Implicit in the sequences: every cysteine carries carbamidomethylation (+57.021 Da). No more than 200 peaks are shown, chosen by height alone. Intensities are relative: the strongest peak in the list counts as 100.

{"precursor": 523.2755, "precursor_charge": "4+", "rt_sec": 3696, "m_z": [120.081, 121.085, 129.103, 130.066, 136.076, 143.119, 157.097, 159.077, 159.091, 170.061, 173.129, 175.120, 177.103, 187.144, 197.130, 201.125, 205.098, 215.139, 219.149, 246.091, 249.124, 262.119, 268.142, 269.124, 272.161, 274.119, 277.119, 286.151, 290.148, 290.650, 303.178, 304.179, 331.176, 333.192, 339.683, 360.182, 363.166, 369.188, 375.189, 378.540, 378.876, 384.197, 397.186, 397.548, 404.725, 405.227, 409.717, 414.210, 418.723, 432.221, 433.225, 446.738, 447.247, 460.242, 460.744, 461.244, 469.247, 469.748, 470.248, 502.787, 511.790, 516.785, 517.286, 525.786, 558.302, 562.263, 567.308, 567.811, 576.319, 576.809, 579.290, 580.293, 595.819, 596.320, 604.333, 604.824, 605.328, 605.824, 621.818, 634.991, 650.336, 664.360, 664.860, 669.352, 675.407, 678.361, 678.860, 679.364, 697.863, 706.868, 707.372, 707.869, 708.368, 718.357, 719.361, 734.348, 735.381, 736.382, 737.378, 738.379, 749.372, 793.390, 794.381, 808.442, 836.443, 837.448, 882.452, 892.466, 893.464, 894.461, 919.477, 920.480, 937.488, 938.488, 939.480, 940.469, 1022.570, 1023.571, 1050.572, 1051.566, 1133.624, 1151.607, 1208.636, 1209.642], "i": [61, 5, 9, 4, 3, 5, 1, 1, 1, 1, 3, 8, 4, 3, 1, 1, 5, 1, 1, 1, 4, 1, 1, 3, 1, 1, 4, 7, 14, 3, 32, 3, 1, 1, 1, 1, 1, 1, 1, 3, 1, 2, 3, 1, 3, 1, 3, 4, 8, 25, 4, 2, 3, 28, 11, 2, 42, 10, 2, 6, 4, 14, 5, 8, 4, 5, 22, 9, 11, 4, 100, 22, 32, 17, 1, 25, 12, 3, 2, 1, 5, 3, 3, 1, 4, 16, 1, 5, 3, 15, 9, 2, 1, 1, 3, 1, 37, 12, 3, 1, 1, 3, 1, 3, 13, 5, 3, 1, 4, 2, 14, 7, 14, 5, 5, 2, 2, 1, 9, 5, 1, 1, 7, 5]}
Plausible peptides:
1. AVHRGESVTITGFGVFEQR [99%]
Modifications: none | Formula: C92H144N28O28 | Error: +1.2 ppm | Explained intensity: 90% | Bond coverage: 13 of 18 | Observed mass: 2089.073 Da | Order taken from the database: A1-E6
Marked peaks:
175.120  y1
303.178  y2
432.221  y3
579.290  y4
290.148  y4²⁺
678.361  y5
339.683  y5²⁺
735.381  y6
882.452  y7
939.480  y8
650.336  b6
369.188  b7²⁺
836.443  b8
418.723  b8²⁺
937.488  b9
469.247  b9²⁺
1050.572  b10
525.786  b10²⁺
1151.607  b11
576.319  b11²⁺
1208.636  b12
604.824  b12²⁺
706.868  b14²⁺
286.151  y2-NH3
414.210  y3-H2O
562.263  y4-NH3
718.357  y6-NH3
447.247  b4-NH3
719.361  b7-H2O
360.182  b7-H2O²⁺
409.717  b8-H2O²⁺
919.477  b9-H2O
460.242  b9-H2O²⁺
516.785  b10-H2O²⁺
1133.624  b11-H2O
567.308  b11-H2O²⁺
595.819  b12-H2O²⁺
669.352  b13-H2O²⁺
697.863  b14-H2O²⁺
143.119  a2
808.442  a8
1022.570  a10
129.103  internal-GV-CO
157.097  internal-GV
159.077  internal-TG
173.129  internal-VT-CO
177.103  internal-GF-CO
187.144  internal-TI-CO
197.130  internal-TI-H2O
201.125  internal-VT
205.098  internal-GF
215.139  internal-TI
249.124  internal-FE-CO
262.119  internal-GFG
272.161  internal-ITG
277.119  internal-FE
363.166  internal-TGFG
120.081  imm(F)
121.085  imm(F) isotope
290.650  y4²⁺ isotope
304.179  y2 isotope
433.225  y3 isotope
460.744  b9-H2O²⁺ isotope
461.244  b9-H2O²⁺ 2nd isotope
469.748  b9²⁺ isotope
470.248  b9²⁺ 2nd isotope
517.286  b10-H2O²⁺ isotope
567.811  b11-H2O²⁺ isotope
580.293  y4 isotope
596.320  b12-H2O²⁺ isotope
605.328  b12²⁺ isotope
605.824  b12²⁺ 2nd isotope
679.364  y5 isotope
707.372  b14²⁺ isotope
707.869  b14²⁺ 2nd isotope
708.368  b14²⁺ 3rd isotope
736.382  y6 isotope
837.448  b8 isotope
920.480  b9-H2O isotope
938.488  b9 isotope
1023.571  a10 isotope
1209.642  b12 isotope

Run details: The proteins had been digested by trypsin. Acquired on Q Exactive with HCD.